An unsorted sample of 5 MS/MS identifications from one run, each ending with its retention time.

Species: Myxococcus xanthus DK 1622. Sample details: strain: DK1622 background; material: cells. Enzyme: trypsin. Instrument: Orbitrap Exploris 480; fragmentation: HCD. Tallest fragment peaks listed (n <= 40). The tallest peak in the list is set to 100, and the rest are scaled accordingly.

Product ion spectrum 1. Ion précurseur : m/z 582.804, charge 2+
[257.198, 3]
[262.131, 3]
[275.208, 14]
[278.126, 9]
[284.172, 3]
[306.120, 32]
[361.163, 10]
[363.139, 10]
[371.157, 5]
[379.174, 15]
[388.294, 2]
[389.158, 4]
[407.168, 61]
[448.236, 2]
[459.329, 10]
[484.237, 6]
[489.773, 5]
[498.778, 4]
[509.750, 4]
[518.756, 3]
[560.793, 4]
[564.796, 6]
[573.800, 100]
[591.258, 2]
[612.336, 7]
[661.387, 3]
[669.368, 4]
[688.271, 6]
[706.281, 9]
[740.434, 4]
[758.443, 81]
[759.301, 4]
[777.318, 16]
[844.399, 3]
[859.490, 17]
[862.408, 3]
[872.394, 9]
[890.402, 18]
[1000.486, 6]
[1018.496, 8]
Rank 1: [Gln->pyro-Glu]-QGHTPSDALKK [99%]
Peak identities:
y2-H2O: 257.198
y2: 275.208
a3: 278.126
b3: 306.120
internal-PSDA: 371.157
a4: 379.174
y3: 388.294
b8++: 389.158
b4: 407.168
y4: 459.329
y9-H2O++: 489.773
y9++: 498.778
b10++: 509.750
prec-H2O++: 573.800
b6: 591.258
internal-PSDALK: 612.336
y6: 661.387
b7-H2O: 688.271
b7: 706.281
y7-H2O: 740.434
y7: 758.443
b8-H2O: 759.301
b8: 777.318
y8: 859.490
a9: 862.408
b9-H2O: 872.394
b9: 890.402
b10-H2O: 1000.486
b10: 1018.496
Elution time: 8.5 minutes

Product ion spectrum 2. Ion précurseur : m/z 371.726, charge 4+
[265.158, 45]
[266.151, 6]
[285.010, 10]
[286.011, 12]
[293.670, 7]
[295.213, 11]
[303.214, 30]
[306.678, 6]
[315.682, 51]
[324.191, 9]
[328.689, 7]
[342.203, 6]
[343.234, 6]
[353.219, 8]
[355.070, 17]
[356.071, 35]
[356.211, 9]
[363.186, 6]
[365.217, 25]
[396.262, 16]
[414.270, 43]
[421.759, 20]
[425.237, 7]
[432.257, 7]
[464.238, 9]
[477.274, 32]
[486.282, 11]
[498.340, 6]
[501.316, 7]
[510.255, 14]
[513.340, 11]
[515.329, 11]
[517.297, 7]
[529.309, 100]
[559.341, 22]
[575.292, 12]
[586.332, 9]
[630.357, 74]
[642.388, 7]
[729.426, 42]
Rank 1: AKLTVEIVTPEKR [99%]
Peak identities:
y4++: 265.158
b3-H2O: 295.213
y2: 303.214
y5-H2O++: 306.678
y5++: 315.682
internal-VEI-H2O: 324.191
internal-VEI: 342.203
internal-KLT: 343.234
y6-H2O++: 356.211
y6++: 365.217
b4-H2O: 396.262
b4: 414.270
y7++: 421.759
y3: 432.257
y8-H2O++: 477.274
y8++: 486.282
b5: 513.340
y4: 529.309
y5: 630.357
b6: 642.388
y6: 729.426
Elution time: 17.7 minutes

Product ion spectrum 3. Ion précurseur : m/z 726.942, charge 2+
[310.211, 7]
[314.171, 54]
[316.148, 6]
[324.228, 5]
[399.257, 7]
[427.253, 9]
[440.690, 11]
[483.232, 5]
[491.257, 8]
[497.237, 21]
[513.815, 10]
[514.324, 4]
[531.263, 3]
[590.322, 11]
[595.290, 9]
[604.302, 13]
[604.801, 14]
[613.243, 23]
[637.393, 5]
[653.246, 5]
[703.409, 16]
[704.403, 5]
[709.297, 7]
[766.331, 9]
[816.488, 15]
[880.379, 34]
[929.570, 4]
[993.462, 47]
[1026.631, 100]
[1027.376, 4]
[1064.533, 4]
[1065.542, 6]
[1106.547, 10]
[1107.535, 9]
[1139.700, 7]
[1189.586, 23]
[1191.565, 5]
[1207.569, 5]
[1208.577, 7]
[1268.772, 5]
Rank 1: LAELPIILVTASGR [99%]
Peak identities:
b3: 314.171
internal-LPI: 324.228
a4: 399.257
b4: 427.253
y5: 491.257
y10++: 513.815
y6: 590.322
b6: 637.393
y7: 703.409
y8: 816.488
y9: 929.570
y10: 1026.631
y11: 1139.700
y12: 1268.772
Elution time: 37.4 minutes

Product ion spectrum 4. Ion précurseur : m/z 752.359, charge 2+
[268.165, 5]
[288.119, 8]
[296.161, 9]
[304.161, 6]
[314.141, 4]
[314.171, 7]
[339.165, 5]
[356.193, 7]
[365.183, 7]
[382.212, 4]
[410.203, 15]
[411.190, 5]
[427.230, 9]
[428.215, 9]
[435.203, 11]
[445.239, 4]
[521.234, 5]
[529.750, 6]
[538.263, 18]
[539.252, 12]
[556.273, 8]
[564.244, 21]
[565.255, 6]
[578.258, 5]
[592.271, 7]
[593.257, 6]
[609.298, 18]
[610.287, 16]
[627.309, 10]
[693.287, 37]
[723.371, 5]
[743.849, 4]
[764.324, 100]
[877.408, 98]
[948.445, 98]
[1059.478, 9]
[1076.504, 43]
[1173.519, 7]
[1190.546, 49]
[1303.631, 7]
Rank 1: EALNQALAEEMER [99%]
Peak identities:
b3-H2O: 296.161
y2: 304.161
b3: 314.171
internal-LNQ: 356.193
b4-H2O: 410.203
b4-NH3: 411.190
internal-ALNQ: 427.230
b4: 428.215
y3: 435.203
y9-H2O++: 529.750
b5-H2O: 538.263
b5: 556.273
y4: 564.244
b6-H2O: 609.298
b6-NH3: 610.287
b6: 627.309
y5: 693.287
b7-NH3: 723.371
prec-NH3++: 743.849
y6: 764.324
y7: 877.408
y8: 948.445
y9-NH3: 1059.478
y9: 1076.504
y10-NH3: 1173.519
y10: 1190.546
y11: 1303.631
Elution time: 25.2 minutes

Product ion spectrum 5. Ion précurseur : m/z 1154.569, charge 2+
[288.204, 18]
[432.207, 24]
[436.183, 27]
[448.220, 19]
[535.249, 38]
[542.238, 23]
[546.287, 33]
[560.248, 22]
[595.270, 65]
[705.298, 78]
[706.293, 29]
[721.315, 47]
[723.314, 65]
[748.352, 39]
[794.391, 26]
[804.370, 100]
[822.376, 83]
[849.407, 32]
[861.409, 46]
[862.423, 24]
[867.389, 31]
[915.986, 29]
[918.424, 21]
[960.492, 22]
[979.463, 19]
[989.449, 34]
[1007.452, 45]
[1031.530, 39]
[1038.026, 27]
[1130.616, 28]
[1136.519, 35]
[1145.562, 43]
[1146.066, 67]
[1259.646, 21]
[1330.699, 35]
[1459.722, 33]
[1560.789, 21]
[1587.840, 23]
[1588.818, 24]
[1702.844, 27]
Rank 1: YAQDKDKEAEVAVISDEELR [99%]
Peak identities:
y2: 288.204
y4: 546.287
b6: 721.315
y6: 748.352
b7: 849.407
y16++: 915.986
y8: 960.492
y9: 1031.530
y10: 1130.616
prec-H2O++: 1145.562
prec-NH3++: 1146.066
y11: 1259.646
y12: 1330.699
y13: 1459.722
b14: 1560.789
y14: 1587.840
y15: 1702.844
Elution time: 20.0 minutes